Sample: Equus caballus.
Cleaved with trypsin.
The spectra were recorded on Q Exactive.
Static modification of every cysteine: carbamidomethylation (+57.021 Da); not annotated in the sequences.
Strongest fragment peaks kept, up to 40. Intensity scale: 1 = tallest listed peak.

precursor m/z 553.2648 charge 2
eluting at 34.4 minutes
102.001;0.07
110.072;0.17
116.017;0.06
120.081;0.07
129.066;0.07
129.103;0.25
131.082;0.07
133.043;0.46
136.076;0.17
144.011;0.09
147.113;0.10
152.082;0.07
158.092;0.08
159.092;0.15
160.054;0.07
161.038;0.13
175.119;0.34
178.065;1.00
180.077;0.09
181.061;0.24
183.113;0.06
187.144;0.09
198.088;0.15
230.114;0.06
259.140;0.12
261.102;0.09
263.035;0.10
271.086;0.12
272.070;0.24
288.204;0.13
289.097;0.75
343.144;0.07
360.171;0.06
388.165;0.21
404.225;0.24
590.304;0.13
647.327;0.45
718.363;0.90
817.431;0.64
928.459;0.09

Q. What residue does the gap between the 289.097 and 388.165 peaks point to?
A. Spacing 99.068 -> valine (V), residue mass 99.068.

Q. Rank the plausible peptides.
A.
1. CQVAGWGATR: 99%

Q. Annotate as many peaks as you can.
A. {"718.363": "y7", "289.097": "b2", "817.431": "y8", "133.043": "a1", "647.327": "y6", "175.119": "y1", "404.225": "y4", "272.070": "b2-17", "388.165": "b3", "159.092": "imm. W", "590.304": "y5", "259.140": "y2-17", "271.086": "b2-18", "261.102": "a2", "928.459": "y9-17", "158.092": "y1-17", "129.066": "int AG", "360.171": "a3", "230.114": "int GAT"}